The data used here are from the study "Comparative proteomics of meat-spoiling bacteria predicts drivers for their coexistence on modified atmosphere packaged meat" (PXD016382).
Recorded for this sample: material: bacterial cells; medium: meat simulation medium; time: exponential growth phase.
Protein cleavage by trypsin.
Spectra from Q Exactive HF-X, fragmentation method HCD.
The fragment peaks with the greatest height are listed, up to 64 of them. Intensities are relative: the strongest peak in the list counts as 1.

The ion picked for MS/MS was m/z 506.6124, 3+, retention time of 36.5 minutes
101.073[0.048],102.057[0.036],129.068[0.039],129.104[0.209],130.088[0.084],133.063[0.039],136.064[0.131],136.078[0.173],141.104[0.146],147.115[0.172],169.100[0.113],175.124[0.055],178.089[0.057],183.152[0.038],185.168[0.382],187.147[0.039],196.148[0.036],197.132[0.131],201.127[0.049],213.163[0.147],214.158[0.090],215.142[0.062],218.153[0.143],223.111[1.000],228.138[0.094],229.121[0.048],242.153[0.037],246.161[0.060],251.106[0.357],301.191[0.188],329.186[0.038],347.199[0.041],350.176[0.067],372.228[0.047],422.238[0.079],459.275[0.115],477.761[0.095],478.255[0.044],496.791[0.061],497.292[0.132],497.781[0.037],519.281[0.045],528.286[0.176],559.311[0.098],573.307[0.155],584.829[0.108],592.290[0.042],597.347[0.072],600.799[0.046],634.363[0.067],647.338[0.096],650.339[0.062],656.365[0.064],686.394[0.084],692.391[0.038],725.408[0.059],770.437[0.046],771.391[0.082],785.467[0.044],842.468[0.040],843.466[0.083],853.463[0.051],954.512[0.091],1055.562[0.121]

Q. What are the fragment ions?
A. y1 +K at 147.115 | y2 +A at 218.153 | y3 +E at 347.199 | y5 +HL at 597.347 | y6 +Q at 725.408 | y7 +Q at 853.463 | y8 +T at 954.512 | y8^2+ at 477.761 | y9 +T at 1055.562 | y9^2+ at 528.286 | y10^2+ +L at 584.829 | y11^2+ +V at 634.363 | b2 +SY at 251.106 | b3 +V at 350.176 | y1-18 at 129.104 | y1-17 at 130.088 | y2-17 at 201.127 | y3-18 at 329.186 | y9-18^2+ at 519.281 | a2 at 223.111 | internal VL-28 at 185.168 | internal LT-28 at 187.147 | internal LT-18 at 197.132 | internal VL at 213.163 | internal LT at 215.142 | imm(Q) at 101.073 | imm(E) at 102.057 | imm(Y) at 136.078

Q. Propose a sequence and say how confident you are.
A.
1) SYVLTTQQHLEAK | very high, 99%

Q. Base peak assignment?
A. The ion a2 gives the peak at m/z 223.111; it corresponds to the first 2 residues (SY), charge 1+, minus CO.